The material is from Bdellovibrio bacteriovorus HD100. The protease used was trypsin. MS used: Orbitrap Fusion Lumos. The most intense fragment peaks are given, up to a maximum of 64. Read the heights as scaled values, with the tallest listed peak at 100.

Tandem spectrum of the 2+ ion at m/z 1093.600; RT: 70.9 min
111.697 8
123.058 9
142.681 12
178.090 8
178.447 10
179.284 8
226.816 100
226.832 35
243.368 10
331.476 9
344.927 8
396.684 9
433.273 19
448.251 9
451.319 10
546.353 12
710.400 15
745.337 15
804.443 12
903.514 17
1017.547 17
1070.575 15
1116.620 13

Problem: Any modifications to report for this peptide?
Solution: Reportable modification: yes; a TMTpro tag on the N-terminus and a TMTpro tag on K14.

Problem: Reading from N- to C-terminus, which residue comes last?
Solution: Lysine, symbol K.

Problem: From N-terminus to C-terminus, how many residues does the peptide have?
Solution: 14 residues in total.

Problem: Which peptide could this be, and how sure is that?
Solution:
1. [+304.2071]-QIEEVNVNFVGSDK[+304.2071] [secure]

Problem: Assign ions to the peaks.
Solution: 433.27 (b1), 903.51 (b5), 1017.55 (b6), 710.40 (y4), 1070.58 (y7), 1116.62 (b7), 804.44 (b4), 546.35 (b2), 451.32 (y1)

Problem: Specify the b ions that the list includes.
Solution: b1, b2, b4, b5, b6 and b7.